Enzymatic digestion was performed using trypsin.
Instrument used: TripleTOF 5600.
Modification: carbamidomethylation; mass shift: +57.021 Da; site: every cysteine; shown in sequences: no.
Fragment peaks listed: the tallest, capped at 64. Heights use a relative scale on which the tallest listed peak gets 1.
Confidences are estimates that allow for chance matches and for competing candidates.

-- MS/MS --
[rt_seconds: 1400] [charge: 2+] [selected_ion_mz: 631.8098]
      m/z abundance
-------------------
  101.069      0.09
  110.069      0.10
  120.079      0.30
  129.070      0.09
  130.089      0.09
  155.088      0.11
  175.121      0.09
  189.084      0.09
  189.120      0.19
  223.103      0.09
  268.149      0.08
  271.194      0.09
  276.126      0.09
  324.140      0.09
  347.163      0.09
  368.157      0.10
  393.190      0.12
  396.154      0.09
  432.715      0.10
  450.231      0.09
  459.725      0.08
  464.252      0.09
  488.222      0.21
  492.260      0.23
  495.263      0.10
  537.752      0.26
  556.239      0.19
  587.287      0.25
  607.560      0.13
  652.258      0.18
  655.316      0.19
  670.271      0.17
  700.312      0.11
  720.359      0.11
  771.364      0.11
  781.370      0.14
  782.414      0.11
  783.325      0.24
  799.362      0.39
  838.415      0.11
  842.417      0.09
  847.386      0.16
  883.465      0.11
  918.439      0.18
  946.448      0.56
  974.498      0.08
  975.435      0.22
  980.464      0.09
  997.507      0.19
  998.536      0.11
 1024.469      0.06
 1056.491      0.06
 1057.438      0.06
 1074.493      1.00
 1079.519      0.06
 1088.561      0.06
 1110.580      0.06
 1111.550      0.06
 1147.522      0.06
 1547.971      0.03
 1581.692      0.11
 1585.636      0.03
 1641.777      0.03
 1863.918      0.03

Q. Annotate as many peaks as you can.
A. 189.120 -> y2 +VA, 464.252 -> y4 +FQ, 771.364 -> y7 +YSG, 842.417 -> y8 +A, 492.260 -> b5, 655.316 -> b6 +Y, 799.362 -> b8 +SG, 946.448 -> b9 +F, 1074.493 -> b10 +Q, 537.752 -> b10^2, 587.287 -> b11^2 +V, 781.370 -> b8-H2O, 1056.491 -> b10-H2O, 918.439 -> a9, 101.069 -> Q immonium, 110.069 -> H immonium, 120.079 -> F immonium

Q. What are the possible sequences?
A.
#1 VPSHAYSGFQVA (prob. 99%)